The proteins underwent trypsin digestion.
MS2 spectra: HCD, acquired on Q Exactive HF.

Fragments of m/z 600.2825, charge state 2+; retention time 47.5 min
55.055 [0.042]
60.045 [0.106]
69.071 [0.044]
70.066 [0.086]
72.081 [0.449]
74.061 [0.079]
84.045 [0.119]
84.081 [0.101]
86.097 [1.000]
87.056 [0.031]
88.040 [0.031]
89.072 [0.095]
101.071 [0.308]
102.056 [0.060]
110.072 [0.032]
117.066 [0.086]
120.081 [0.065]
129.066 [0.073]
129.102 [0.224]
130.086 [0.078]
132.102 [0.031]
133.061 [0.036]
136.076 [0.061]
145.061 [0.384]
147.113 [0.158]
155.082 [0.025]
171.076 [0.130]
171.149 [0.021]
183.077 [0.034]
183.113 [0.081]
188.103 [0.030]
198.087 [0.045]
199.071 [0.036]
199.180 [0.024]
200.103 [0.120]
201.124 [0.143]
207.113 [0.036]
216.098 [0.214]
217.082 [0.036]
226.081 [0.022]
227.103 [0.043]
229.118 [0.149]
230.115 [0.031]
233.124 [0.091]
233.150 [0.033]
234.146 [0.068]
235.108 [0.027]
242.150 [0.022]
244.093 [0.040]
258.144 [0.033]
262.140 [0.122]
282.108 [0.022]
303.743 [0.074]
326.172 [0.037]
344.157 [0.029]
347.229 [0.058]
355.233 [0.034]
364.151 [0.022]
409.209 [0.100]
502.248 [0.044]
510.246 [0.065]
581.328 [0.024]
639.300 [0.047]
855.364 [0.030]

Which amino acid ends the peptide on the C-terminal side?
That is lysine (K).

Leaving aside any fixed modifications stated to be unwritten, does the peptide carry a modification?
No reportable modification.

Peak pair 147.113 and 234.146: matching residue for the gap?
The match is serine (S): gap 87.033, residue mass 87.032.

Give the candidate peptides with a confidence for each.
IDSGDMAYLSK
Conf.: confident
Other contenders: none close

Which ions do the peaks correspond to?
{"60.045": "imm S", "84.081": "imm K-NH3", "86.097": "imm L/I", "88.040": "imm D", "129.102": "y(1)-H2O", "130.086": "y(1)-NH3", "136.076": "imm Y", "147.113": "y(1)", "201.124": "a(2)", "229.118": "b(2)", "234.146": "y(2)", "347.229": "y(3)", "581.328": "y(5)"}

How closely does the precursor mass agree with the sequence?
The calculated m/z is 600.2843, so the error is -3.0 ppm.

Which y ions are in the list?
y1, y2, y3 and y5.

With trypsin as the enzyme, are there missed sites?
There are none.

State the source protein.
Nicotinate phosphoribosyltransferase (R53137_KAKDMLNK_01316, A0ABM9MZL6), residues 260 to 270 (other genes whose proteins hold it: 1).